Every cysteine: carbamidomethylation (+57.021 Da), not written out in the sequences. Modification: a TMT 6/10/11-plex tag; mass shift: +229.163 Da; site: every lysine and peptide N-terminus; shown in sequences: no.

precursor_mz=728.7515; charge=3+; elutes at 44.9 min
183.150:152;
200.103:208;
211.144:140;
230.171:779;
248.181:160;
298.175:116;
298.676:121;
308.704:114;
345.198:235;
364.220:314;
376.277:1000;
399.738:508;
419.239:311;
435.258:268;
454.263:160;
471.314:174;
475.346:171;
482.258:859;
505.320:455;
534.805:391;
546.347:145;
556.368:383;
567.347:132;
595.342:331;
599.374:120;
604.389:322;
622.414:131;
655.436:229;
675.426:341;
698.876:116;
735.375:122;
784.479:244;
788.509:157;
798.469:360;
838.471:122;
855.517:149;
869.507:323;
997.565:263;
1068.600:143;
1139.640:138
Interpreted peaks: 376.277 = y1+, 505.320 = y2+, 604.389 = y3+, 675.426 = y4+, 788.509 = y5+, 471.314 = b2+, 599.374 = b3+, 798.469 = b5+, 869.507 = b6+, 997.565 = b7+, 1068.600 = b8+, 1139.640 = b9+, 230.171 = whole tag
Putative IDs:
  LQQQAAQAAQELAVEK | 99%
PTMs: only the fixed ones | Molecular formula: C89[13C]8H164N24[15N]2O30 | Backbone bonds with an ion: 12 of 15 | Precursor neutral mass: 2183.233 Da | Stretches of unproven order: L1-Q2, Q4-A5, Q10-E11

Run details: The sample derives from Rattus norvegicus. Recorded for this sample: material: whole brain. Digestion of the proteins employed trypsin. Setup: Orbitrap Fusion, HCD.